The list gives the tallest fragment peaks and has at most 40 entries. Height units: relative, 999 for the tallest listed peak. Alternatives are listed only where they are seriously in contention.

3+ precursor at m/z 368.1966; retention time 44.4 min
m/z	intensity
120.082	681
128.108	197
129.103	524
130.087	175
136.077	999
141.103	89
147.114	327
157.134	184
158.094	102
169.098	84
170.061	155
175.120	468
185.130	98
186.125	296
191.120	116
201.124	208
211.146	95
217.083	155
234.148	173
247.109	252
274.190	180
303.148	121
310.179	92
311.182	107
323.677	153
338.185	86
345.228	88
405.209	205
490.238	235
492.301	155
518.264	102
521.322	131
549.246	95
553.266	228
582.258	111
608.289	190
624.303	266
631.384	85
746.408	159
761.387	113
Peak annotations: 158.094 = y1-NH3 | 175.120 = y1 | 201.124 = a2 | 274.190 = y2 | 323.677 = y5²⁺ | 518.264 = y4 | 761.387 = y6
Leading candidate: IDLDKDEVR
P(correct): 99%
Runners-up: -
Mods: none | Cleavages seen: 5 of 8 | From protein: phosphoinositide 5-phosphatase (A0A8R2HQL2) | Stretches of unproven order: I1-L3, D6-E7

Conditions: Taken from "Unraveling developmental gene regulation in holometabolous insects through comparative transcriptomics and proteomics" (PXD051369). The sample was sourced from Bombyx mori. Recorded for this sample: material: whole animal; time: egg, freshly laid (white); stage: egg. Protease: trypsin. Fragment spectra were generated by HCD and measured on Orbitrap Exploris 480.